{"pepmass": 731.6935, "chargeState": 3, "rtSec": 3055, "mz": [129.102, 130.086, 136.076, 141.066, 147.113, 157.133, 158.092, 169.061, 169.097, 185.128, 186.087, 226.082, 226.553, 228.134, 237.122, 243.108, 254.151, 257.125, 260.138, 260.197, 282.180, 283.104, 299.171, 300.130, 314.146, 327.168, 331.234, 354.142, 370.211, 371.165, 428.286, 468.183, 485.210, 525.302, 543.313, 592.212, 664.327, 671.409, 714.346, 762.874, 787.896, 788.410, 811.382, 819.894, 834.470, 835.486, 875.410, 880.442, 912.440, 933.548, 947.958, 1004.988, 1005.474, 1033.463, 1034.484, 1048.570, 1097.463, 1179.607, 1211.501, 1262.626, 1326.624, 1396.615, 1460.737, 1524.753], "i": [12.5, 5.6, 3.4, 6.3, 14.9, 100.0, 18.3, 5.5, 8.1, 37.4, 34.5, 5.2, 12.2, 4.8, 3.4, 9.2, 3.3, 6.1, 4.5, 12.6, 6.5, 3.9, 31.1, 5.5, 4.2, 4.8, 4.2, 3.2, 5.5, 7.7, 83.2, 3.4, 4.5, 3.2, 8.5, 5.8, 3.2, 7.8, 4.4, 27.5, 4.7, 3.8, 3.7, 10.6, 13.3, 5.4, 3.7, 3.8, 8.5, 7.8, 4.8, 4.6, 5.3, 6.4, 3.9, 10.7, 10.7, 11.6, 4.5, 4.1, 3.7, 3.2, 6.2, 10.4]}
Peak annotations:
- y1, 147.113
- y2, 260.197
- y3, 331.234
- y4, 428.286
- y5, 543.313
- y6, 671.409
- y7, 834.470
- y8, 933.548
- y9, 1048.570
- y10, 1179.607
- y12(2+), 714.346
- y13, 1524.753
- y13(2+), 762.874
- y14(2+), 819.894
- y16(2+), 912.440
- y17(2+), 947.958
- b2, 185.128
- b3, 299.171
- b4, 370.211
- y1-H2O, 129.102
- y1-NH3, 130.086
- y5-H2O, 525.302
- y13-CH4SO, 1460.737
- y14-CH4SO(2+), 787.896
- y14-NH3(2+), 811.382
- y15-NH3(2+), 875.410
- y16-CH4SO(2+), 880.442
- a2, 157.133
- internal NA-CO, 158.092
- internal PA, 169.097
- internal NA, 186.087
- internal IN, 228.134
- internal QN, 243.108
- internal AGQ, 257.125
- internal PAL, 282.180
- internal GQN, 300.130
- internal NAGQ, 371.165
- internal PTM(+15.99)MD, 592.212
- immonium Y, 136.076
Proposed sequence: AINAGQNPTM(+15.99)MDVYKDPALK
Conf.: 95%
Chemical formula: C94H153N25O31S2
Calculated monoisotopic mass: 2192.0606 Da
Backbone bonds with an ion: 16 of 19
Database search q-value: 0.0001
Protein: Carbohydrate ABC transporter substrate-binding protein, CUT1 family (Ferpe_0504, H9UAU9)
Taxon: Fervidobacterium pennivorans

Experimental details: The origin of the sample is Fervidobacterium pennivorans DSM 9078. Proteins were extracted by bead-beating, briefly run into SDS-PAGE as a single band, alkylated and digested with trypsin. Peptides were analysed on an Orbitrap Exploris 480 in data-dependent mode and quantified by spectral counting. Sample details: strain: DSM 9078; genome: CP003260. Proteins were proteolysed with trypsin. These spectra were measured on Orbitrap Exploris 480.